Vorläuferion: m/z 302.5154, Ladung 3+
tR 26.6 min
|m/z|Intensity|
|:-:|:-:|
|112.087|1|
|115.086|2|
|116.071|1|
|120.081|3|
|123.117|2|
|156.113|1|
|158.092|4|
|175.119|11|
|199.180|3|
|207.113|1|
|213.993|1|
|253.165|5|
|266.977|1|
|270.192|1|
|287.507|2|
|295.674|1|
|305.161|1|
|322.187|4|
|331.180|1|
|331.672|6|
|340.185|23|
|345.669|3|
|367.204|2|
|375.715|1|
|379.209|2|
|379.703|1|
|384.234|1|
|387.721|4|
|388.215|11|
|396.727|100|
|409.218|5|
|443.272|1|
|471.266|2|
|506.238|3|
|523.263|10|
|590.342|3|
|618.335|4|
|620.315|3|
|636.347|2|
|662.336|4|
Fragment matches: 175.119 = y1 +R; 322.187 = y2 +F; 409.218 = y3 +S; 523.263 = y4 +N; 340.185 = y5 2+ +R; 396.727 = y6 2+ +L; 158.092 = y1-NH3; 305.161 = y2-NH3; 506.238 = y4-NH3; 662.336 = y5-NH3; 331.180 = y5-H2O 2+; 331.672 = y5-NH3 2+; 387.721 = y6-H2O 2+; 388.215 = y6-NH3 2+; 199.180 = a2; 270.192 = LR internal; 384.234 = LRN internal; 471.266 = LRNS internal; 112.087 = immonium R-NH3; 120.081 = immonium F
Candidate peptides: {"LLRNSFR": "99%"}
PTMs: none | Formula: C40H68N14O10 | Intensity explained: 83% | Bond coverage: 6 of 6 | Protein's organism: Homo sapiens | Precursor neutral mass: 904.524 Da | Stretches of unproven order: none

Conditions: Sample species: Homo sapiens. The proteins had been digested by trypsin. Ions fragmented via HCD.